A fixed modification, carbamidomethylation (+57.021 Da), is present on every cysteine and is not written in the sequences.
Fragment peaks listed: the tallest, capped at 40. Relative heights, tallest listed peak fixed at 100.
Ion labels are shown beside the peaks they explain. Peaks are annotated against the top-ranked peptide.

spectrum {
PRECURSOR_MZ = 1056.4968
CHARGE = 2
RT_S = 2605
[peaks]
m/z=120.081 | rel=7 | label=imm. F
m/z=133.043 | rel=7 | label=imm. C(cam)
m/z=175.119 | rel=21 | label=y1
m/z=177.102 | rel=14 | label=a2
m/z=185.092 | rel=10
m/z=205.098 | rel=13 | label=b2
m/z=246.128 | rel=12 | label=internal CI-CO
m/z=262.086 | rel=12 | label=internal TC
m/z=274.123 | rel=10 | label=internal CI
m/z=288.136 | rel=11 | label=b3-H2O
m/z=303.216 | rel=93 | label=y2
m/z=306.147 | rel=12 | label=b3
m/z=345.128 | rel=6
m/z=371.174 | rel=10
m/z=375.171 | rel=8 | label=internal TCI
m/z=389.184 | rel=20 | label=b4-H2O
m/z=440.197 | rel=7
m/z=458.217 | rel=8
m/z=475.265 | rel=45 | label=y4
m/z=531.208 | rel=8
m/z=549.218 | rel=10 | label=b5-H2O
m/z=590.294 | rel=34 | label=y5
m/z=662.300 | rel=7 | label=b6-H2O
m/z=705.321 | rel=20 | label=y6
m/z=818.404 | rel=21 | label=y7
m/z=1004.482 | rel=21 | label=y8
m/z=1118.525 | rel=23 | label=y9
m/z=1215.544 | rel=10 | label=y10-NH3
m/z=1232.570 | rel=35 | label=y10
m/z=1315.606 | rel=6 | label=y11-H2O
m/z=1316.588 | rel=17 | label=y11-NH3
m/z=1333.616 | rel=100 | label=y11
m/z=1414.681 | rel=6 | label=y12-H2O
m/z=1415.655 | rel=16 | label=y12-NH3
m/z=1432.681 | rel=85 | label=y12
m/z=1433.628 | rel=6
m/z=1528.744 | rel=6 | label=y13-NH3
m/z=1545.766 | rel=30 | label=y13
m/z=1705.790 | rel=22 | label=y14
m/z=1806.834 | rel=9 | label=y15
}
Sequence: GFTTCIVTNNWLDDGDKR [secure, 99%]
Formula: C90H138N26O31S | Theoretical neutral mass: 2110.9742 Da | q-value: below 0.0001 | Source protein: Bifunctional epoxide hydrolase 2 (Ephx2, P34914) | Position in protein: 116-133 | Observed mass: 2110.979 Da

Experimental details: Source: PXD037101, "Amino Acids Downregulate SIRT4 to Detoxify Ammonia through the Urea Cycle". Origin (species): Mus musculus. The study asks how amino acids regulate ammonia removal and shows that SIRT4 removes lysine carbamylation from ornithine transcarbamylase (OTC K307) to inactivate it. These two runs are carbamyl-lysine-enriched peptide analyses of mouse liver, used to screen for carbamylated proteins. Sample conditions: material: liver; extract: carbamyl-lysine peptide immunoenrichment. Digestion was done with trypsin. These are HCD spectra acquired on Orbitrap Fusion Lumos.